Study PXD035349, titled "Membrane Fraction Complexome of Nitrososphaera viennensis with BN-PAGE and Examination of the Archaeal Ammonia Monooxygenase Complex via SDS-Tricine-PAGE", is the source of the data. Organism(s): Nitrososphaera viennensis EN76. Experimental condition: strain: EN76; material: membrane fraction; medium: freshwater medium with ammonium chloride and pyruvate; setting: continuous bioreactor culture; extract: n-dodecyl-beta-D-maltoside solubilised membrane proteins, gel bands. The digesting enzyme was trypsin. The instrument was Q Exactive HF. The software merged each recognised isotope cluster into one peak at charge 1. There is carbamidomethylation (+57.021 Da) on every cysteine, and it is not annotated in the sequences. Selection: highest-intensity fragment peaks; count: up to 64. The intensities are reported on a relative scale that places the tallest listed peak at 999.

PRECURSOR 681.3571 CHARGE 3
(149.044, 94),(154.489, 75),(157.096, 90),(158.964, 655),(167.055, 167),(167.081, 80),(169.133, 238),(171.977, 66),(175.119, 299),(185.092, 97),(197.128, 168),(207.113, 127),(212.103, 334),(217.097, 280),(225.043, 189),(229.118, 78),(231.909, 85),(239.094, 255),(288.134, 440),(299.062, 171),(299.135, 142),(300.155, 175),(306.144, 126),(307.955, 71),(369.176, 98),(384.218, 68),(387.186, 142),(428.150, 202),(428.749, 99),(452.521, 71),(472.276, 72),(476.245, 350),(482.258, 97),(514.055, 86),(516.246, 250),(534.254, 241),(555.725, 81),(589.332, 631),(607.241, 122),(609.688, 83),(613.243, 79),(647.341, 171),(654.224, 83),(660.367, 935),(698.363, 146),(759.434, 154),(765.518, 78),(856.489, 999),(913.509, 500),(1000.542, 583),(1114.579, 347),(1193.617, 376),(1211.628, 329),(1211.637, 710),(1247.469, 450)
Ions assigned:
  175.119 y1 +R
  476.245 y4 +SVD
  589.332 y5 +L
  660.367 y6 +A
  759.434 y7 +V
  856.489 y8 +P
  428.749 y8(2+)
  913.509 y9 +G
  1000.542 y10 +S
  1114.579 y11 +N
  1211.637 y12 +P
  698.363 y14(2+) +PS
  306.144 b3 +FSA
  534.254 b5 +ID
  647.341 b6 +I
  1193.617 y12-H2O
  217.097 b2-H2O
  288.134 b3-H2O
  516.246 b5-H2O
  207.113 a2
  157.096 internal PS-CO
  167.081 internal PS-H2O
  169.133 internal PV-CO
  185.092 internal PS
  197.128 internal PV
  212.103 internal PN
  229.118 internal ID
  299.135 internal SPN
  300.155 internal AID
  387.186 internal SAID
Rank 1: FSAIDIPSPNSGPVALSVDR (99%)
Monoisotopic mass: 2041.0480 Da
Share of listed intensity explained: 71%
Protein's organism: Nitrososphaera viennensis
Measured neutral mass: 2041.049 Da
Order not shown by the fragments: F1-A3, I4-D5, P7-S8, S17-D19